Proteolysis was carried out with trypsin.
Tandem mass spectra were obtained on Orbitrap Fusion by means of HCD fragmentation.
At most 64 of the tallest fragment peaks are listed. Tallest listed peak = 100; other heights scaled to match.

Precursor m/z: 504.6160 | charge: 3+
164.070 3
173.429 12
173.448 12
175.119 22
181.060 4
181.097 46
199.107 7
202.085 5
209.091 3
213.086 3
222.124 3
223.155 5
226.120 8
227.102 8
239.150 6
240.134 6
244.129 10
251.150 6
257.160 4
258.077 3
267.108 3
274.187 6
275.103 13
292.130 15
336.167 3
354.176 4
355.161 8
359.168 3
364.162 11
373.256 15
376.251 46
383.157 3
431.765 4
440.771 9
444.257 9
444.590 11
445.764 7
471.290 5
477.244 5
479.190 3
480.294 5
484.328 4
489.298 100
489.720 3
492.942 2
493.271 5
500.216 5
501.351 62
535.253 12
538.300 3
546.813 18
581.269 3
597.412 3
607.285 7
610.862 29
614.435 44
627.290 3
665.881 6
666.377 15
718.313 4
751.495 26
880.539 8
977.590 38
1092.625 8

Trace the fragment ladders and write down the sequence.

Precursor at m/z 504.6160 and 3+, hence neutral mass 1510.826 Da.

The y-ion series, read from the C-terminus, with a start of 19.018 (water plus a proton):
y1 175.119: +156.101 = R
y2 274.187: +99.068 = V
y3 373.256: +99.069 = V
y4 501.351: +128.095 = K
y5 614.435: +113.084 = L/I
y6 751.495: +137.060 = H
y7 880.539: +129.044 = E
y8 977.590: +97.051 = P
y9 1092.625: +115.035 = D
Subtract the last y ion from the whole peptide (MH+): 419.21 = a gap, not read here

From the N-terminus, the b series, with one proton (1.007) as its origin:
b2 292.130: +291.123 = a gap that may be Q + Y (this step gives no order)
b4 535.253: +243.123 = a gap that may be D + K, or R + S (this step gives no order)

The complement of y 1092.625 lies 128.09 from b 292.130: K

These singly charged ions give only part of the sequence: [291.123 Da]KDPEHLKVVR. Any L could be I.

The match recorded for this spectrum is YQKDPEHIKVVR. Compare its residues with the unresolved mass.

291.123 Da is YQ, whose residues add up to 291.122.
The whole peptide comes to 1510.826 Da, against 1510.826 measured.

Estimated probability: 99%
Peak labels:
ion	m/z
y1	175.12
PE-28 internal	199.11
PE-18 internal	209.09
DP internal	213.09
HI-28 internal	223.16
PE internal	227.10
KD internal	244.13
HI internal	251.15
y2-17	257.16
EH internal	267.11
y2	274.19
b2-17	275.10
b2	292.13
PEH internal	364.16
y3	373.26
y6(2+)	376.25
y7-18(2+)	431.77
y7(2+)	440.77
PEHI internal	477.24
DPEH internal	479.19
y8-18(2+)	480.29
y4-17	484.33
y8(2+)	489.30
y4	501.35
b4	535.25
y9-17(2+)	538.30
y9(2+)	546.81
y5-17	597.41
y10(2+)	610.86
y5	614.44
y11-18(2+)	665.88
y11-17(2+)	666.38
y6	751.50
y7	880.54
y8	977.59
y9	1092.63